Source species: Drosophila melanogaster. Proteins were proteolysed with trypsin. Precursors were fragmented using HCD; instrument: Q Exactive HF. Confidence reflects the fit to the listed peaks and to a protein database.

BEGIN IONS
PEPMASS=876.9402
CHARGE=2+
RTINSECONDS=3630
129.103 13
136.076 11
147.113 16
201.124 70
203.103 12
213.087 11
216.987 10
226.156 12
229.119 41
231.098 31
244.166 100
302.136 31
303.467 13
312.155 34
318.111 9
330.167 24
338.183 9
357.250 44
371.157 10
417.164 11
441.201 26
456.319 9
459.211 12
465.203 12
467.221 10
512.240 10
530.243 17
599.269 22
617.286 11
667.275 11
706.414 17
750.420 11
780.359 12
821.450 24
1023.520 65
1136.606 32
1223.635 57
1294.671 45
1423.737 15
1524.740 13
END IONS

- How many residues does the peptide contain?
  15 amino acid residues.

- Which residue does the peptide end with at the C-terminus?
  Lysine, i.e. K.

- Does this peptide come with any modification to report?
  Yes, it bears oxidation on W8.

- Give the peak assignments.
  147.11  y1 +K
244.17  y2 +P
357.25  y3 +L
456.32  y4 +V
706.41  y6 +SY
821.45  y7 +D
1023.52  y8 +W(+15.99)
1136.61  y9 +I
1223.64  y10 +S
1294.67  y11 +A
229.12  b2 +DI
330.17  b3 +T
459.21  b4 +E
530.24  b5 +A
617.29  b6 +S
129.10  y1-H2O
226.16  y2-H2O
312.16  b3-H2O
441.20  b4-H2O
512.24  b5-H2O
599.27  b6-H2O
201.12  a2
203.10  int TE-CO
213.09  int TE-H2O
231.10  int TE
302.14  int TEA
318.11  int W(+15.99)D
465.20  int DSYV
136.08  imm. Y

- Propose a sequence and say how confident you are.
  #1 DITEASIW(+15.99)DSYVLPK | probable, 90%

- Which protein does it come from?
  Small ribosomal subunit protein eS26 (RpS26, P13008), residues 52 to 66.